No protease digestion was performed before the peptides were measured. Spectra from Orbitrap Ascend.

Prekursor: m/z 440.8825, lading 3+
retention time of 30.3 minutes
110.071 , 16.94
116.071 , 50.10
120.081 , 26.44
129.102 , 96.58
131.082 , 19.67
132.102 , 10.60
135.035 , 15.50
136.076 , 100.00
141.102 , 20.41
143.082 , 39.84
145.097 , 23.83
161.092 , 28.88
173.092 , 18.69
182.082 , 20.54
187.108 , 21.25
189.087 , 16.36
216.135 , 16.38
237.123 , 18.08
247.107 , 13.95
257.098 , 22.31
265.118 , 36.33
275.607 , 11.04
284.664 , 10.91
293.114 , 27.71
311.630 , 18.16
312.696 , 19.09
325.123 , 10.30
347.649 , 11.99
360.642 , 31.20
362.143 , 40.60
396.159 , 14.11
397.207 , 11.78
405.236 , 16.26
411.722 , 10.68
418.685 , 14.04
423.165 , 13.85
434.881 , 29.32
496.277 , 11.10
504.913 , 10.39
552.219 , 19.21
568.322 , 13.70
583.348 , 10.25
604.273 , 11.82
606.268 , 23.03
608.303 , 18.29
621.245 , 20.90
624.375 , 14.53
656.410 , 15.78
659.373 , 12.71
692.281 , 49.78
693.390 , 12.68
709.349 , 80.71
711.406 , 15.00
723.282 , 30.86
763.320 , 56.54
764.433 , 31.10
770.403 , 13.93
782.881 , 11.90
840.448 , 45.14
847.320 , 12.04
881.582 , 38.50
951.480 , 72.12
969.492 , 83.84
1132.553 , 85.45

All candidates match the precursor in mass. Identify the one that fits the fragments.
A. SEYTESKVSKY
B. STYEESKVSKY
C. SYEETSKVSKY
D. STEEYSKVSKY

B fits best.

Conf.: high
Peak assignments: immonium Y = 136.076; a2 = 161.092; y1 = 182.082; b2 = 189.087; y3 = 397.207; y7-18^2 = 411.722; prec-18^3 = 434.881; y4 = 496.277; y10-18^2 = 608.303; y5 = 624.375; y6-18 = 693.390; y6 = 711.406; y7 = 840.448; y8-18 = 951.480; y8 = 969.492; y9 = 1132.553